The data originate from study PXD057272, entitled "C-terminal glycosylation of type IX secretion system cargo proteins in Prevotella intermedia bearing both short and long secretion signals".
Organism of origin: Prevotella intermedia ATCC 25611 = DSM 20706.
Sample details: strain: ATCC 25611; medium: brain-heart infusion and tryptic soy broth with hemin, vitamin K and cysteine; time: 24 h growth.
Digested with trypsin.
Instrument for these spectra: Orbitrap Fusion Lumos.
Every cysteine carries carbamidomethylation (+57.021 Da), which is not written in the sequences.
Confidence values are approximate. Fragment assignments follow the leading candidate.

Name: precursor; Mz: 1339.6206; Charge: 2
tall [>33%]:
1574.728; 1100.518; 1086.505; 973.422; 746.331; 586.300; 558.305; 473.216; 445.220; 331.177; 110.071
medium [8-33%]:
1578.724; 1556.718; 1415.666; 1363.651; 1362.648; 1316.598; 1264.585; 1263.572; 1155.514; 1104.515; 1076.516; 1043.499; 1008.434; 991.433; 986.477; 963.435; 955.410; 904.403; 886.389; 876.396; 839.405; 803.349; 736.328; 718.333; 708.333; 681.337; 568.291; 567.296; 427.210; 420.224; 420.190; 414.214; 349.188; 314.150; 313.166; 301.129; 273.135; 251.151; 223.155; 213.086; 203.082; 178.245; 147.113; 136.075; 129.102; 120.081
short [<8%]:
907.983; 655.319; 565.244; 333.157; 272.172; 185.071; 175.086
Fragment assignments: y1 (147.113) | y2 (349.188) | y3 (420.224) | y4 (567.296) | y5 (681.337) | y7 (839.405) | y8 (986.477) | y9 (1043.499) | y10 (1100.518) | y11 (1263.572) | y12 (1362.648) | y14 (1574.728) | b4 (473.216) | b5 (586.300) | b6 (746.331) | b7 (803.349) | b8 (904.403) | b9 (991.433) | b10 (1104.515) | b12 (1316.598) | b13 (1415.666) | b13^2 (708.333) | b14 (1578.724) | y1-H2O (129.102) | y2-H2O (331.177) | y14-H2O (1556.718) | b5-H2O (568.291) | b8-H2O (886.389) | b9-H2O (973.422) | b10-H2O (1086.505) | a4 (445.220) | a5 (558.305) | a6 (718.333) | a9 (963.435) | a10 (1076.516) | internal PD (213.086) | internal HL-CO (223.155) | internal HL (251.151) | internal YH-CO (273.135) | internal YH (301.129) | internal NFA (333.157) | internal YHL (414.214) | internal FGTN (420.190) | imm H (110.071) | imm F (120.081) | imm Y (136.075) | y11+i (1264.585) | y12+i (1363.651)
Call: ATYHLCGTSLPDVYGGFGTNFAW(+15.99)K (90%)
Chemical formula: C123H172N30O36S; Precursor mass error: -0.2 ppm; Matched intensity: 86%; Bonds covered: 18 of 23; Precursor neutral mass: 2677.227 Da; Order not fixed by the main ion series: A1-H4, P11-D12, G18-T19